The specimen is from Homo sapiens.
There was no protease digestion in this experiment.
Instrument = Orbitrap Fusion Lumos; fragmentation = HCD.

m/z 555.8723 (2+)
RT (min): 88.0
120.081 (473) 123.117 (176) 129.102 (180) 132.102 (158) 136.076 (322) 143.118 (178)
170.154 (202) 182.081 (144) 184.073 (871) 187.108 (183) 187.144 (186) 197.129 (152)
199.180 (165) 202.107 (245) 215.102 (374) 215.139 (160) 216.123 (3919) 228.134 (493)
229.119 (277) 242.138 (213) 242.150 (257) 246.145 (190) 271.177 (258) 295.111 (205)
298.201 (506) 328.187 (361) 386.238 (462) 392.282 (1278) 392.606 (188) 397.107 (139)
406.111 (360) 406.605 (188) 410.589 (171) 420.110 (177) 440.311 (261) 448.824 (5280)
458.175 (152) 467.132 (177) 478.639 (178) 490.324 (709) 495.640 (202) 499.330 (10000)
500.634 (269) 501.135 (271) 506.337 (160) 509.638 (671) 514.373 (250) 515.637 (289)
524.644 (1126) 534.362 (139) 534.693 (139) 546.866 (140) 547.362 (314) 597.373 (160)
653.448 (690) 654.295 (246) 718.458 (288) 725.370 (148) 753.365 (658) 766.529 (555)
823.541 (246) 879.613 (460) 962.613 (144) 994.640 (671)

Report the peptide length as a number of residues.
9 residues long.

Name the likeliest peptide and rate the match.
VDLIRLLRL (confidence 99%)

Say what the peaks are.
448.824: y7++, 392.282: y6++, 490.324: b8++, 653.448: y5-NH3, 994.640: y8-NH3, 766.529: y6-NH3, 879.613: y7-NH3, 215.102: b2, 328.187: b3, 547.362: parent-NH3++, 440.311: y7-NH3++, 271.177: y2-NH3, 514.373: y4, 823.541: b7, 187.108: a2, 597.373: b5, 506.337: y8++, 132.102: y1, 962.613: b8-NH3, 546.866: parent-H2O++

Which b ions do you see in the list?
b2, b3, b5, b7 and b8.